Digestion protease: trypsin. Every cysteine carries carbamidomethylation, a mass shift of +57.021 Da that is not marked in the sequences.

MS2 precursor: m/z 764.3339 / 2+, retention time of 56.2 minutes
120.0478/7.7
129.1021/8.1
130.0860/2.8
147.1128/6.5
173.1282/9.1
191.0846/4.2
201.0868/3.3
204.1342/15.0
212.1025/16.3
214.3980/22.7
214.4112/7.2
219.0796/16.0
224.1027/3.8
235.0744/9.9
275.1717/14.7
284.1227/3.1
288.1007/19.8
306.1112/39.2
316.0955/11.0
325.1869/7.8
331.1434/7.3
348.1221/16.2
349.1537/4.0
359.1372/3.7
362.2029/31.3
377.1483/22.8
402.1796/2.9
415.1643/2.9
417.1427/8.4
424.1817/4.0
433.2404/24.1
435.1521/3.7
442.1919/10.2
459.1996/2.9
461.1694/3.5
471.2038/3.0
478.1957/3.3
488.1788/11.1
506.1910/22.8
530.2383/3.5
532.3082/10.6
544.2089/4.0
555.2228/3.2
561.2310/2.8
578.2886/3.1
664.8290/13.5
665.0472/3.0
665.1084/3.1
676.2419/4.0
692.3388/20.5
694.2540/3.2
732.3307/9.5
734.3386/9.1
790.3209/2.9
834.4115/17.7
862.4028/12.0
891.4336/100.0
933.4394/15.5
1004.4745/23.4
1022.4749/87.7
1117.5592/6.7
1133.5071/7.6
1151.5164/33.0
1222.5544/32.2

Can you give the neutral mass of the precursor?
The expression (m/z − 1.00728) × 2 evaluates to 1526.653 Da.

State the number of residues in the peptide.
It contains 16 residues.

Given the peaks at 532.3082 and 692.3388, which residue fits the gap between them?
Observed 160.0306, residue mass 160.0306, matched to cysteine (C) with carbamidomethylation.

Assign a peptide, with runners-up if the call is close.
ASM(ox)AEMGAACVASAGK - secure

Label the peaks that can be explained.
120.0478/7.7 ?
129.1021/8.1 y1-H2O+
130.0860/2.8 y1-NH3+
147.1128/6.5 y1+
173.1282/9.1 ?
191.0846/4.2 int. M(ox)A-CO
201.0868/3.3 int. AE
204.1342/15.0 y2+
212.1025/16.3 ?
214.3980/22.7 ?
214.4112/7.2 ?
219.0796/16.0 int. M(ox)A
224.1027/3.8 ?
235.0744/9.9 int. SM(ox)
275.1717/14.7 y3+
284.1227/3.1 ?
288.1007/19.8 b3-H2O+
306.1112/39.2 b3+
316.0955/11.0 ?
325.1869/7.8 ?
331.1434/7.3 int. ACV
348.1221/16.2 int. M(ox)AE
349.1537/4.0 a4+
359.1372/3.7 b4-H2O+
362.2029/31.3 y4+
377.1483/22.8 b4+
402.1796/2.9 int. AACV
415.1643/2.9 ?
417.1427/8.4 ?
424.1817/4.0 ?
433.2404/24.1 y5+
435.1521/3.7 int. SM(ox)AE
442.1919/10.2 b5-CH4SO+
459.1996/2.9 ?
461.1694/3.5 ?
471.2038/3.0 ?
478.1957/3.3 a5+
488.1788/11.1 b5-H2O+
506.1910/22.8 b5+
530.2383/3.5 ?
532.3082/10.6 y6+
544.2089/4.0 ?
555.2228/3.2 ?
561.2310/2.8 ?
578.2886/3.1 ?
664.8290/13.5 ?
665.0472/3.0 ?
665.1084/3.1 ?
676.2419/4.0 b7-H2O+
692.3388/20.5 y7+
694.2540/3.2 b7+
732.3307/9.5 parent-CH4SO++
734.3386/9.1 ?
790.3209/2.9 ?
834.4115/17.7 y9+
862.4028/12.0 ?
891.4336/100.0 y10+
933.4394/15.5 ?
1004.4745/23.4 ?
1022.4749/87.7 y11+
1117.5592/6.7 ?
1133.5071/7.6 y12-H2O+
1151.5164/33.0 y12+
1222.5544/32.2 y13+

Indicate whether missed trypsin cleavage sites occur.
No missed cleavages.

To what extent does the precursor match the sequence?
Taking 764.3336 as the calculated m/z, the error equals +0.3 ppm.

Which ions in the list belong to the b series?
b3, b4, b5 and b7.